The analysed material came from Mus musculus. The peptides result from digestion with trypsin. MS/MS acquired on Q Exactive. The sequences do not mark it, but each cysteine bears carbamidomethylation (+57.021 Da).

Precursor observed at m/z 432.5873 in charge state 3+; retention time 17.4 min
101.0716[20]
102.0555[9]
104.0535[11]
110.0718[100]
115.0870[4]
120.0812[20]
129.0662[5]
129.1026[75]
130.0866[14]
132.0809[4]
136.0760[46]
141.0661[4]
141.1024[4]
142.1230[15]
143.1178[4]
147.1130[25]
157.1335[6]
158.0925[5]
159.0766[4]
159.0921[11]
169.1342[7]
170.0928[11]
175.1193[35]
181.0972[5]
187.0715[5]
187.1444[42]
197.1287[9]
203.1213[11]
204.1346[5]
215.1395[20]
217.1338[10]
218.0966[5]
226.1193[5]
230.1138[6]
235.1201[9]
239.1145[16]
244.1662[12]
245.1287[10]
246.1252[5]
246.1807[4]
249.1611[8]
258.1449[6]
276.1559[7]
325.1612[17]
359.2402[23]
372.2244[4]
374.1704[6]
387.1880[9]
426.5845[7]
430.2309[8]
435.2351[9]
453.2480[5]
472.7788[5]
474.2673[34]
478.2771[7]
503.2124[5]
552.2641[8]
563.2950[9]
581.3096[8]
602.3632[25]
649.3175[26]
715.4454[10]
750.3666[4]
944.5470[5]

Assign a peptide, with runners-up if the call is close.
HTLTQIKDAIR (99%)

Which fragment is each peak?
101.0716 [Q immonium]; 110.0718 [H immonium]; 158.0925 [y1-NH3]; 175.1193 [y1]; 239.1145 [b2]; 359.2402 [y3]; 426.5845 [prec-H2O+++]; 435.2351 [b4-H2O]; 453.2480 [b4]; 472.7788 [y8++]; 474.2673 [y4]; 563.2950 [b5-H2O]; 581.3096 [b5]; 602.3632 [y5]; 715.4454 [y6]; 944.5470 [y8]

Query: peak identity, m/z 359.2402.
m/z 359.2402, ion y3, the last 3 residues (AIR), charge 1+.

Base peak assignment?
m/z: 110.0718 | Ion: H immonium | Description: the immonium ion of histidine

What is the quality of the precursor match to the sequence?
Since the calculated m/z is 432.5859, the error works out to +3.3 ppm.